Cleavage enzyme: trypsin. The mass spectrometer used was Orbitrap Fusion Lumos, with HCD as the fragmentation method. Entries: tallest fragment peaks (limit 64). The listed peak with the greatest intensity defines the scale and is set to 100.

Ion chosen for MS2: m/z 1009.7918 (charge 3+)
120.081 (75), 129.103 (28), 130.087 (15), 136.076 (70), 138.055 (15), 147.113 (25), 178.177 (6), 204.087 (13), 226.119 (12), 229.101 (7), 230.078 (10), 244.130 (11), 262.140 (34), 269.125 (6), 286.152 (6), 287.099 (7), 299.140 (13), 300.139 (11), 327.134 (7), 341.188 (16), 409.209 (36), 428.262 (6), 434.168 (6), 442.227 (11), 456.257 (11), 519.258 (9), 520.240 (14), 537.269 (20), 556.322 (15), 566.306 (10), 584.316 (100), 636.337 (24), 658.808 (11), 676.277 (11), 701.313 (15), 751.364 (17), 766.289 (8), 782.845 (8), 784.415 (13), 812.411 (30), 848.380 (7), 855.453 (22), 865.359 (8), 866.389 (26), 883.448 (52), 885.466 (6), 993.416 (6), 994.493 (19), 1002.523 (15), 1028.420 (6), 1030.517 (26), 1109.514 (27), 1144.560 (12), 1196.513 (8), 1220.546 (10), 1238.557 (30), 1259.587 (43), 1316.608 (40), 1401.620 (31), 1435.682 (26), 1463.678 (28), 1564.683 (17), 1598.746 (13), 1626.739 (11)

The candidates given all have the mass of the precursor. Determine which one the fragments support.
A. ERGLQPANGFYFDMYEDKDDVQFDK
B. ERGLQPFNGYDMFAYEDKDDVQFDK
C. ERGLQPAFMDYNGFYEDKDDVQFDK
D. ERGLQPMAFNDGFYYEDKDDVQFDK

Candidate D.

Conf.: secure, 99%
Peak identities: [(584.316, "b5"), (120.081, "immonium F"), (136.076, "immonium Y"), (883.448, "b8"), (1259.587, "b11"), (1316.608, "b12"), (409.209, "y3"), (262.140, "y2"), (1401.620, "y11"), (1238.557, "y10"), (812.411, "b7"), (129.103, "y1-H2O"), (1463.678, "b13"), (1109.514, "y9"), (1435.682, "a13"), (866.389, "y7"), (1030.517, "b9"), (147.113, "y1"), (636.337, "y5"), (855.453, "a8"), (537.269, "y4"), (994.493, "y8"), (1564.683, "y12"), (751.364, "y6"), (341.188, "b6²⁺"), (556.322, "a5"), (130.087, "y1-NH3"), (1002.523, "a9"), (701.313, "y11²⁺"), (520.240, "y4-NH3"), (299.140, "int YY-CO"), (784.415, "a7"), (1598.746, "a14"), (1144.560, "b10"), (226.119, "int QP"), (676.277, "int PMAFND"), (456.257, "b4"), (442.227, "b8²⁺"), (1626.739, "b14"), (300.139, "int PMA"), (244.130, "y2-H2O"), (658.808, "b12²⁺"), (566.306, "b5-H2O"), (1220.546, "y10-H2O"), (230.078, "int ND"), (519.258, "y4-H2O"), (1196.513, "b20²⁺"), (782.845, "y12²⁺"), (287.099, "int NDG"), (229.101, "int PM"), (327.134, "int YY"), (848.380, "y7-H2O"), (434.168, "int FNDG"), (269.125, "b2-NH3"), (428.262, "a4"), (286.152, "b2")]